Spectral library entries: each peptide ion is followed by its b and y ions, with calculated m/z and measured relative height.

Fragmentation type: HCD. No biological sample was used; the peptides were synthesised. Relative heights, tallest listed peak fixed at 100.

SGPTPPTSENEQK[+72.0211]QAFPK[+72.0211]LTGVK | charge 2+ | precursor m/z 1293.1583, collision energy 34
(147.113 15%) "y1"
(303.203 13%) "y3"
(404.250 34%) "y4"
(517.334 24%) "y5"
(725.346 7%) "b8"
(814.503 100%) "y7"
(961.572 27%) "y8"
(1032.609 16%) "y9"
(1122.081 77%) "y19^2+"
(1160.667 13%) "y10"
(1360.783 11%) "y11"
(1488.842 7%) "y12"
(1731.928 7%) "y14"

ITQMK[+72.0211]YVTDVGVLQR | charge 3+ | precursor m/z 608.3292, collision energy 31
(175.119 100%) "y1"
(215.139 24%) "b2"
(258.169 7%) "y4^2+"
(336.214 2%) "y6^2+"
(337.681 2%) "b5^2+"
(343.198 19%) "b3"
(416.262 23%) "y3"
(419.212 5%) "b6^2+"
(493.785 2%) "y9^2+"
(515.330 8%) "y4"
(519.270 10%) "b8^2+"
(572.352 90%) "y5"
(575.317 29%) "y10^2+"
(654.829 2%) "b11^2+"
(671.420 28%) "y6"
(674.354 41%) "b5"
(704.363 3%) "b12^2+"
(760.905 7%) "b13^2+"
(786.447 52%) "y7"
(837.417 15%) "b6"
(855.448 6%) "y14^2+"
(887.495 43%) "y8"
(936.486 15%) "b7"
(986.563 4%) "y9"
(1149.626 3%) "y10"
(1152.561 6%) "b9"

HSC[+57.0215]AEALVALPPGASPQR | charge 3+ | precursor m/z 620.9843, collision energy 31
(175.119 37%) "y1"
(244.135 2%) "y4^2+"
(308.164 3%) "y6^2+"
(328.626 2%) "b6^2+"
(356.690 24%) "y7^2+"
(385.169 17%) "b7^2+"
(400.230 3%) "y3"
(405.217 54%) "y8^2+"
(434.703 11%) "b8^2+"
(456.166 4%) "b4"
(487.262 8%) "y4"
(558.299 4%) "y5"
(585.209 5%) "b5"
(615.321 9%) "y6"
(623.816 3%) "b12^2+"
(656.246 24%) "b6"
(687.845 3%) "b14^2+"
(712.374 32%) "y7"
(769.330 38%) "b7"
(779.888 9%) "b16^2+"
(809.426 100%) "y8"
(868.398 11%) "b8"
(939.435 33%) "b9"
(993.548 4%) "y10"
(1052.519 9%) "b10"

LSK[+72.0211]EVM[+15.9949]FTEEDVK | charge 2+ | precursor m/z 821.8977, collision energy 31
(147.113 82%) "y1"
(201.123 30%) "b2"
(246.181 64%) "y2"
(361.208 21%) "y3"
(462.231 6%) "b7^2+"
(490.251 13%) "y4"
(507.726 9%) "y8^2+"
(530.282 53%) "b4"
(577.276 5%) "b9^2+"
(619.293 36%) "y5"
(629.350 16%) "b5"
(720.341 26%) "y6"
(721.840 16%) "y11^2+"
(765.356 12%) "y12^2+"
(867.409 66%) "y7"
(923.454 1%) "b7"
(1014.445 47%) "y8"
(1024.502 6%) "b8"
(1113.513 47%) "y9"
(1153.545 8%) "b9"
(1242.556 100%) "y10"
(1397.614 3%) "b11"
(1442.672 2%) "y11"

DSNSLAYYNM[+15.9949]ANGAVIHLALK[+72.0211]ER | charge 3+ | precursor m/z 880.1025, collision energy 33
(175.119 40%) "y1"
(203.066 17%) "b2"
(304.162 14%) "y2"
(317.109 16%) "b3"
(404.141 46%) "b4"
(469.775 10%) "y7^2+"
(504.278 29%) "y3"
(517.225 8%) "b5"
(588.262 15%) "b6"
(617.362 24%) "y4"
(639.880 5%) "y11^2+"
(688.399 67%) "y5"
(696.902 11%) "y12^2+"
(732.420 17%) "y13^2+"
(801.483 54%) "y6"
(805.938 11%) "y14^2+"
(862.959 26%) "y15^2+"
(938.542 100%) "y7"
(944.491 29%) "y16^2+"
(1026.023 27%) "y17^2+"
(1051.626 81%) "y8"
(1061.541 22%) "y18^2+"
(1150.694 45%) "y9"
(1221.731 21%) "y10"
(1278.753 54%) "y11"
(1392.796 46%) "y12"
(1463.833 31%) "y13"

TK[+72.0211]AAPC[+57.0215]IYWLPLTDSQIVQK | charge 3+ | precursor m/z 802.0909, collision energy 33
(147.113 34%) "y1"
(275.171 11%) "y2"
(302.171 14%) "b2"
(373.208 21%) "b3"
(374.240 13%) "y3"
(444.245 24%) "b4"
(487.324 13%) "y4"
(564.817 22%) "y10^2+"
(638.823 13%) "b10^2+"
(702.414 23%) "y6"
(814.413 9%) "b7"
(817.441 20%) "y7"
(918.489 48%) "y8"
(1031.573 15%) "y9"
(1128.626 100%) "y10"
(1241.710 9%) "y11"

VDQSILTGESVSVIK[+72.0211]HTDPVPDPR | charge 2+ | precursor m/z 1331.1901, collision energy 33
(175.119 10%) "y1"
(272.172 100%) "y2"
(343.161 4%) "b3"
(430.193 7%) "b4"
(484.251 3%) "y4"
(543.277 3%) "b5"
(680.373 26%) "y6"
(896.447 2%) "y8"
(1033.506 7%) "y9"
(1346.706 3%) "y11"
(1445.775 3%) "y12"
(1532.807 7%) "y13"
(1718.907 2%) "y15"
(1847.950 3%) "y16"
(1904.971 2%) "y17"

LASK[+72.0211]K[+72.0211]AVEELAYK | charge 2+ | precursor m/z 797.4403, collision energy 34
(147.113 37%) "y1"
(185.128 29%) "b2"
(272.160 18%) "b3"
(310.176 31%) "y2"
(381.213 29%) "y3"
(472.277 10%) "b4"
(494.297 19%) "y4"
(623.340 18%) "y5"
(661.864 11%) "y10^2+"
(752.383 33%) "y6"
(851.451 40%) "y7"
(922.488 100%) "y8"
(1122.604 93%) "y9"
(1322.720 6%) "y10"
(1409.752 21%) "y11"

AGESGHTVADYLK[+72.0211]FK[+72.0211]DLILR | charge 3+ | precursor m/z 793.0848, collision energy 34
(129.066 6%) "b2"
(175.119 54%) "y1"
(258.108 8%) "b3"
(288.203 25%) "y2"
(401.287 14%) "y3"
(514.371 11%) "y4"
(629.398 25%) "y5"
(810.374 13%) "b9"
(829.514 50%) "y6"
(925.401 26%) "b10"
(976.583 100%) "y7"
(1045.526 14%) "b18^2+"
(1088.464 31%) "b11"
(1176.699 34%) "y8"
(1201.548 28%) "b12"

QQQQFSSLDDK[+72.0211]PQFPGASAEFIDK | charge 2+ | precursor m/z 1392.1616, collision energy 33
(147.113 11%) "y1"
(257.124 48%) "b2"
(262.140 37%) "y2"
(375.224 10%) "y3"
(385.183 12%) "b3"
(513.242 14%) "b4"
(522.292 19%) "y4"
(651.335 11%) "y5"
(660.310 18%) "b5"
(722.372 15%) "y6"
(937.463 14%) "y9"
(1034.515 100%) "y10"
(1181.584 16%) "y11"
(1406.695 47%) "y13"

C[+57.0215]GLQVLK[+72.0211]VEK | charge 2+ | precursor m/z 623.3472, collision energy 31
(147.113 100%) "y1"
(276.155 14%) "y2"
(375.224 26%) "y3"
(459.202 3%) "b4"
(485.773 1%) "b8^2+"
(575.340 19%) "y4"
(688.424 44%) "y5"
(787.492 35%) "y6"
(871.471 4%) "b7"
(915.551 30%) "y7"
(1028.635 11%) "y8"
(1085.656 15%) "y9"
(1099.582 1%) "b9"

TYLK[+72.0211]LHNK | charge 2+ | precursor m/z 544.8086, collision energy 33
(147.113 23%) "y1"
(261.156 22%) "y2"
(265.118 41%) "b2"
(398.215 38%) "y3"
(412.753 19%) "y6^2+"
(494.285 13%) "y7^2+"
(511.299 21%) "y4"
(711.415 50%) "y5"
(824.499 100%) "y6"

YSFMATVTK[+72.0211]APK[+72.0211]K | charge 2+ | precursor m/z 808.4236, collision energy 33
(147.113 10%) "y1"
(251.103 11%) "b2"
(347.229 6%) "y2"
(398.171 13%) "b3"
(444.282 100%) "y3"
(515.319 33%) "y4"
(715.435 15%) "y5"
(816.483 42%) "y6"
(915.551 20%) "y7"
(1016.599 38%) "y8"
(1087.636 40%) "y9"
(1218.676 13%) "y10"
(1269.618 3%) "b11"
(1365.745 4%) "y11"

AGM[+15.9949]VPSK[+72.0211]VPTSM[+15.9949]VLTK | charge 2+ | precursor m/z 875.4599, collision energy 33
(129.066 1%) "b2"
(147.113 6%) "y1"
(248.160 6%) "y2"
(276.101 100%) "b3"
(361.245 4%) "y3"
(375.170 14%) "b4"
(460.313 4%) "y4"
(472.222 2%) "b5"
(607.348 2%) "y5"
(688.379 15%) "y12^2+"
(694.380 4%) "y6"
(759.371 8%) "b7"
(795.428 2%) "y7"
(858.439 12%) "b8"
(892.481 92%) "y8"
(991.549 16%) "y9"
(1191.665 4%) "y10"
(1278.697 9%) "y11"
(1375.750 73%) "y12"
(1474.819 4%) "y13"